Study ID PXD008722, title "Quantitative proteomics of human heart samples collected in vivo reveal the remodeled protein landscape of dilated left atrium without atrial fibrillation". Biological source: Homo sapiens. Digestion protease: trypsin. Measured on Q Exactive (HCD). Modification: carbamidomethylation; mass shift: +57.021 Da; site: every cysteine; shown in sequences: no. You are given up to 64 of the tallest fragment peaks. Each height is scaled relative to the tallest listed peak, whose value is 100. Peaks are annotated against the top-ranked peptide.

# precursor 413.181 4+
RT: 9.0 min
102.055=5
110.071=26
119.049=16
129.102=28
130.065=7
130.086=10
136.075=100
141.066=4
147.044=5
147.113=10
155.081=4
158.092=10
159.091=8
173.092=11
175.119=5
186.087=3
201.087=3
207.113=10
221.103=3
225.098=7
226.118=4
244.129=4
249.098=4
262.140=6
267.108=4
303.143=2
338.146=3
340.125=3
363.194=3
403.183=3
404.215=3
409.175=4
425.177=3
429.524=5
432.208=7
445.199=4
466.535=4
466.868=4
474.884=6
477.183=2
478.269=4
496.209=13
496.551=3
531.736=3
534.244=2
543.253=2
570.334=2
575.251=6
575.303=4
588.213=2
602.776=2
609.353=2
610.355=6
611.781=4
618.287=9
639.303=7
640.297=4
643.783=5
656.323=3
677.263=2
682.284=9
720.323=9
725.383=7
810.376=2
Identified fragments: {"imm. E": 102.055, "imm. H": 110.071, "y1-H2O": 129.102, "y1-NH3": 130.086, "imm. Y": 136.075, "y1": 147.113, "imm. W": 159.091, "int. AE-CO": 173.092, "int. AE": 201.087, "a2": 207.113, "int. HS": 225.098, "y2-H2O": 244.129, "int. EH-H2O": 249.098, "y2": 262.140, "int. EH": 267.108, "int. AEH": 338.146, "int. SHD": 340.125, "y3": 409.175, "int. AEHS": 425.177, "y10^3+": 429.524, "y4-CH4SO": 432.208, "int. HSHD": 477.183, "y4": 496.209, "y8^2+": 531.736, "y9-CH4SO^2+": 543.253, "y9^2+": 575.251, "y10-CH4SO^2+": 611.781, "y5-CH4SO": 618.287, "y10^2+": 643.783, "y5": 682.284, "y6": 810.376}
ID: YAEHSHDKWSM[Oxidation]DK, high, 99%
Modifications: oxidation on M11
Matched intensity: 68%
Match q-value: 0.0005
Species: Homo sapiens
Observed mass: 1648.695 Da